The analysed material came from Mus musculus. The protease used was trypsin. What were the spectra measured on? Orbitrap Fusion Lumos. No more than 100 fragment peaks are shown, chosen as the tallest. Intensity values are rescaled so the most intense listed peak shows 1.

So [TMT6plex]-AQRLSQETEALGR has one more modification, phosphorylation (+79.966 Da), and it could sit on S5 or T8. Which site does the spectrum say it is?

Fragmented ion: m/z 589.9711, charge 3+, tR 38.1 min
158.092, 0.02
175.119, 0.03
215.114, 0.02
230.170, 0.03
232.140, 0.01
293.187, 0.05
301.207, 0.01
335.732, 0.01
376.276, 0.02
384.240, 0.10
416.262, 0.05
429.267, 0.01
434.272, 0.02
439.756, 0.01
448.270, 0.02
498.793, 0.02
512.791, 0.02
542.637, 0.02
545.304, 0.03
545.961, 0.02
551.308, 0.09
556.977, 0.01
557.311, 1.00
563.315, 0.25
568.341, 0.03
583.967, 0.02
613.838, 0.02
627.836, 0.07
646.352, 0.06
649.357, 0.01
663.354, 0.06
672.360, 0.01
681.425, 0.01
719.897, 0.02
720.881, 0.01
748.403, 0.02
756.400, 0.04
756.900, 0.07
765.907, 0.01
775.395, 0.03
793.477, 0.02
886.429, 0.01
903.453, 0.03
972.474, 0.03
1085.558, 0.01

The site is S5, that is, [TMT6plex]-AQRLS[Phospho]QETEALGR. The evidence from y6 at 646.352, y7 at 775.395 and y8 at 903.453 fits S5 and not T8.

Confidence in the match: high
Matched peaks:
y1: 175.119
y2: 232.140
y4: 416.262
y5: 545.304
y6: 646.352
y7: 775.395
y8: 903.453
b1: 301.207
b2: 429.267
b3^2+: 293.187
y1-17: 158.092
y2-17: 215.114
y8-17: 886.429
y9-98: 972.474
y10-98: 1085.558
b3-17: 568.341
b4-17: 681.425
b5-98^2+: 384.240
b6-98^2+: 448.270
b7-98^2+: 512.791
b8-98^2+: 563.315
b9-98^2+: 627.836
b10-98^2+: 663.354
b11-98^2+: 719.897
b12-98^2+: 748.403
precursor-98^3+: 557.311
precursor-18^3+: 583.967
whole tag: 230.170